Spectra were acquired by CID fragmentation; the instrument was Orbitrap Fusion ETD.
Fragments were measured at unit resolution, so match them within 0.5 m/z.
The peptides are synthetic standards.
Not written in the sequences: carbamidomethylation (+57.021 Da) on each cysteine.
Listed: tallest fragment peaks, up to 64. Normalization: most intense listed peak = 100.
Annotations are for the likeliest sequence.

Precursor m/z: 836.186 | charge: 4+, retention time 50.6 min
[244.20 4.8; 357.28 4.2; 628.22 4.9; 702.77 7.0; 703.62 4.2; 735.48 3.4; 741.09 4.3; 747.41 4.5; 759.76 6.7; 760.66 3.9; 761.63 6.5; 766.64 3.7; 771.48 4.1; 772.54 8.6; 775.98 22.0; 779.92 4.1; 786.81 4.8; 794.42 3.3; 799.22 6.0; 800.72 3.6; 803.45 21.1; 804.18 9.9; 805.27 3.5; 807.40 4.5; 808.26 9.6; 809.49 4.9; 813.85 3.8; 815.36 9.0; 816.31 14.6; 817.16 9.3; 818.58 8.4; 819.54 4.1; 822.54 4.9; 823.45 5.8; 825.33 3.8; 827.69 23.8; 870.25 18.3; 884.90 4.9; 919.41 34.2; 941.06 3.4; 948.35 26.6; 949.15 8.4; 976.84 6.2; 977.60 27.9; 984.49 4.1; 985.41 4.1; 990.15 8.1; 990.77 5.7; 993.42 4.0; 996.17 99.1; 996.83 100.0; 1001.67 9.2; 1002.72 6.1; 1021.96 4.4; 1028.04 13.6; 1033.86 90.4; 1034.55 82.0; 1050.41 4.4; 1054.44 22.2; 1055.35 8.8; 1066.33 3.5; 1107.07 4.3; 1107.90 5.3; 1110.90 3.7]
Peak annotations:
1001.67: y9
816.31: y14++
941.06: y16++ +LH
1054.44: y18++ +PE
1110.90: y19++ +L
870.25: y22+++ +YSH
996.17: y26+++
1033.86: y27+++ +L
244.20: b2 +DQ
357.28: b3 +L
735.48: b7
996.83: y17-H2O++
977.60: b17-H2O++
1002.72: y9 iso1
Best hit: DQLGSSFYSHLPELHIFQIKGEIANQLEK
Reliability: near certain, 99%
Modifications: none
Formula: C152H233N39O46
Bond coverage: 8 of 28
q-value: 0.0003
Residues whose order the peaks leave open: D1-Q2, G4-F7, Y8-H10, P12-E13, L14-H15, I16-K20, G21-K29